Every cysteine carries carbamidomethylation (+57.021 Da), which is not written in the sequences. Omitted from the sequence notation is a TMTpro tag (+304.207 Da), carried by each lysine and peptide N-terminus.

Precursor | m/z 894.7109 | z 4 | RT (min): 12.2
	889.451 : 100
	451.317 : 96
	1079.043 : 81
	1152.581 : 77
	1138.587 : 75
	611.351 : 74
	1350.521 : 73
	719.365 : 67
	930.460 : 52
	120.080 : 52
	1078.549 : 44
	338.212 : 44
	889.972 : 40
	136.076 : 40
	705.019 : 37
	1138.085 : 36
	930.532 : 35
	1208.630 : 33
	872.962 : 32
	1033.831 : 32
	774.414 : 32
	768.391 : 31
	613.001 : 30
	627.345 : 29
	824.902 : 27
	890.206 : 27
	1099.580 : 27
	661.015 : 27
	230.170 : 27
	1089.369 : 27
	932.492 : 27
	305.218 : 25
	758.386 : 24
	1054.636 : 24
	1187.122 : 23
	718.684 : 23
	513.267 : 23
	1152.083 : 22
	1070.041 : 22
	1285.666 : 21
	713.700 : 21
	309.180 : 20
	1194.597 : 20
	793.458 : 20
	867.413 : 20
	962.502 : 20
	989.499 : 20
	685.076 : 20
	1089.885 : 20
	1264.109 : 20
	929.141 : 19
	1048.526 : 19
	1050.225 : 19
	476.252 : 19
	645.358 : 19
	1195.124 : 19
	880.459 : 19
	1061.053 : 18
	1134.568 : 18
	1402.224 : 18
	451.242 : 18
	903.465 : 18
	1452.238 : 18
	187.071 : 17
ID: RVDAYDRPELSLGSYEFLATVDYCK, fairly confident, 90%
Monoisotopic mass: 3574.8263 Da
Intensity explained: 40%
From protein: Protein transport protein Sec24C (SEC24C, P53992)
Precursor neutral mass: 3574.814 Da
Residues the ladder does not order: R1-D3, A4-S14, Y15-E16, A19-V21
Marked peaks: 120.080 F immonium, 136.076 Y immonium, 338.212 b(3)^2+, 451.317 y(1), 611.351 y(2), 719.365 b(16)^3+, 768.391 b(17)^3+, 774.414 y(3), 880.459 b(13)-NH3^2+, 889.451 y(4), 890.206 precursor-H2O^4+, 932.492 b(14)^2+, 1070.041 b(16)-NH3^2+, 1078.549 b(16)^2+, 1079.043 b(16)^2+ M+1, 1152.083 b(17)^2+, 1208.630 b(18)^2+, 1285.666 b(20)-H2O^2+

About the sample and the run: Sample: Homo sapiens. The sample: run type: fraction series; material: spinal cord tissue; extract: high-pH reversed-phase peptide fraction; fraction: 87. Proteolytic enzyme: trypsin. Run on Orbitrap Astral, fragmented with HCD.